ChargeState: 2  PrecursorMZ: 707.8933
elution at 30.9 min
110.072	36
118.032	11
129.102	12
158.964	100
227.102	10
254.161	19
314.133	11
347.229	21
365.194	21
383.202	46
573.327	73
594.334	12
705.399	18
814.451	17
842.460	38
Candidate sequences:
* RPEPPKHPESIK (90%)
Modifications: none; Precursor error: -0.6 ppm; Bond coverage: 5 of 11; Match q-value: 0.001; Protein match: Bromodomain-containing protein 4 (BRD4, O60885); Residues: 1130-1141; Species: Homo sapiens; Specificity: one end was not made by the enzyme
Identified fragments: 110.072 is immonium H, 129.102 is y1-H2O, 227.102 is internal PE, 254.161 is b2, 314.133 is internal PES, 347.229 is y3, 365.194 is b3-H2O, 383.202 is b3, 573.327 is y5, 705.399 is b6, 842.460 is b7

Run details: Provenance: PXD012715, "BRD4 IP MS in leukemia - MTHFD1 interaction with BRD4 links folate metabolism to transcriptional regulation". This sample is of Homo sapiens origin. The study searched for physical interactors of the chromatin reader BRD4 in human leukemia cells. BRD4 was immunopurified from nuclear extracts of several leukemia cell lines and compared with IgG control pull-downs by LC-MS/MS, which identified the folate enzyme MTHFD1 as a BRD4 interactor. The sample: material: nuclear extract of leukemia cells; treatment: anti-BRD4 pull-down; extract: BRD4 immunopurification, on-bead digest. Protease used: trypsin. The spectra come from Q Exactive, and fragmentation was by HCD.